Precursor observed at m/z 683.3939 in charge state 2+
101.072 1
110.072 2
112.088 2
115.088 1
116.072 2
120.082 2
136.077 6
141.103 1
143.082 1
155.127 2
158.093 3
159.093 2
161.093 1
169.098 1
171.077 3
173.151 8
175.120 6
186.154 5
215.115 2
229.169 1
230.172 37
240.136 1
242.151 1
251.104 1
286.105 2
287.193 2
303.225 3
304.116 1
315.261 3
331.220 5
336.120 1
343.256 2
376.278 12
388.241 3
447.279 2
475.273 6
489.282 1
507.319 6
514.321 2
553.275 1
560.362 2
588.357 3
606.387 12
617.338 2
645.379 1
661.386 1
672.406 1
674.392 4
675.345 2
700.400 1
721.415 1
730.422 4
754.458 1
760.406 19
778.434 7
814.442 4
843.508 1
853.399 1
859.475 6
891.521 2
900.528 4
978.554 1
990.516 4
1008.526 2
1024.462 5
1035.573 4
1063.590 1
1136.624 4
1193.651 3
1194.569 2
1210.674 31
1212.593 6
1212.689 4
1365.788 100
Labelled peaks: cleaved tag = 230.172, a1+ = 303.225, b1+ = 331.220, y1+ = 376.278, b2+ = 388.241, a3+ = 447.279, b3+ = 475.273, y2+ = 507.319, a4+ = 560.362, b4+ = 588.357, y3+ = 606.387, b5+ = 645.379, precursor-H2O++ = 674.392, y4+ = 721.415, b6+ = 760.406, y5+ = 778.434, b7+ = 859.475, y6+ = 891.521, y7+ = 978.554, b8+ = 990.516, y8+ = 1035.573, precursor+ = 1365.788
Shortlist:
1. (tmt)-TGSLGDVMK(tmt): 0.99
Modifications: a TMT 6/10/11-plex tag on the N-terminus and a TMT 6/10/11-plex tag on K9
Calculated monoisotopic mass: 1364.7739 Da
Mass error: -0.5 ppm
Backbone bonds with an ion: 8 of 8
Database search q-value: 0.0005
Protein: Lon protease (lon, Q0KBK2)
Residues: 630-638
Protein's organism: Cupriavidus necator
Residues the ladder does not order: none

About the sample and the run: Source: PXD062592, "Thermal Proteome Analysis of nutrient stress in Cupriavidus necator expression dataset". Derived from Cupriavidus necator H16. Sample details: strain: H16; material: cells. Digest: trypsin. Data acquired on Q Exactive. Charge deconvolution was applied to those fragments whose charge was readable.